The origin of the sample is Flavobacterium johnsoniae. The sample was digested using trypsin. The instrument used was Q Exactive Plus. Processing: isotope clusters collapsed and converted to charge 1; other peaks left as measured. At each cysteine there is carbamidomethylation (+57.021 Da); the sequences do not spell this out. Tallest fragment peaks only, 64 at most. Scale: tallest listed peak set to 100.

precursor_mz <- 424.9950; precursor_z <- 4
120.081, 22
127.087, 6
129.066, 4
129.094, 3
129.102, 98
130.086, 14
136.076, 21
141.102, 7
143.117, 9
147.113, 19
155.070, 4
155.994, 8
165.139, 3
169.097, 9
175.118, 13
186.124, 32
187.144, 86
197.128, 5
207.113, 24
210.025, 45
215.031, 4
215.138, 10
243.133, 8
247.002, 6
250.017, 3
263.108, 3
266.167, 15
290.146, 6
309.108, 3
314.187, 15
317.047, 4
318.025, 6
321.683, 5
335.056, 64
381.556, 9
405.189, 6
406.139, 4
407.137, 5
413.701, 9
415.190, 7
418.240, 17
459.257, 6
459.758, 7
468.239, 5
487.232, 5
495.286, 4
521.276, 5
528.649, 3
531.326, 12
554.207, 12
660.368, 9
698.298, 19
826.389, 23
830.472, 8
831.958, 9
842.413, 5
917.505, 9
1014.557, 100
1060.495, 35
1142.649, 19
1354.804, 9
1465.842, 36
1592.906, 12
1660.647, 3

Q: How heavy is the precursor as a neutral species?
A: From (m/z − 1.00728) × 4 we get 1695.951 Da.

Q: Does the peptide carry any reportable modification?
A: No modifications to list.

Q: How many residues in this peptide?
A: It has 15 residues.

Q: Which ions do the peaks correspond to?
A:
mz,ion
175.118,y1 +R
290.146,y2 +D
418.240,y3 +K
531.326,y4 +L
266.167,y4(2+)
660.368,y5 +E
830.472,y7 +GL
917.505,y8 +S
459.257,y8(2+)
1014.557,y9 +P
1142.649,y10 +K
381.556,y10(3+)
1354.804,y12 +LV
495.286,y13(3+) +E
321.683,y5-18(2+)
1465.842,y13-18
186.124,a2
459.758,y8(2+) iso1

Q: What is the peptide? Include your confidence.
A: NVELVKPSGLELKDR (secure, 99%)

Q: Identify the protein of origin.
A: Small ribosomal subunit protein uS5 (rpsE, A0A1J7BX65), residues 6 to 20.

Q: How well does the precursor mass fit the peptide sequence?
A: The theoretical m/z is 424.9953, which gives an error of -0.6 ppm.

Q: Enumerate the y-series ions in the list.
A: y1, y2, y3, y4, y5, y7, y8, y9, y10, y12 and y13.

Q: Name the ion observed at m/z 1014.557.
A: The ion observed at m/z 1014.557 is y9. It represents the last 9 residues (PSGLELKDR), charge 1+.